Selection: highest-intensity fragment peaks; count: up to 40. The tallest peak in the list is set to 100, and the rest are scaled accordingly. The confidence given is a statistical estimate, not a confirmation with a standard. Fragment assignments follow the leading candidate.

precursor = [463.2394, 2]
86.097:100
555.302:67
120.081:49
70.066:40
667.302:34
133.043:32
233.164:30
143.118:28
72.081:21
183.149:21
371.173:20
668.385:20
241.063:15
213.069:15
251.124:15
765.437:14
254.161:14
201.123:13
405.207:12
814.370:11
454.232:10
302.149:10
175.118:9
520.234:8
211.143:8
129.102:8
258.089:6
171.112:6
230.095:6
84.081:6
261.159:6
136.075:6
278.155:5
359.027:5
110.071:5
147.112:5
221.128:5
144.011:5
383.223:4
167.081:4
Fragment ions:
y2 302.149
y4 555.302
y4++ 278.155
y5 668.385
y6 765.437
y6++ 383.223
b2 258.089
b3 371.173
a1 133.043
a2 230.095
prec-H2O++ 454.232
int PL-CO 183.149
int PL 211.143
int PR 254.161
immonium P 70.066
immonium L/I 86.097
Assignment: C[Carbamidomethyl]PLPRPW [85%]
Intensity explained: 54%
Bond coverage: 4 of 6
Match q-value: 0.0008
Neutral mass: 924.464 Da
Cleavage: one end was not made by the enzyme

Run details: Recorded for this sample: genotype: wild type; material: liver. enzyme=trypsin. The data were collected using HCD fragmentation.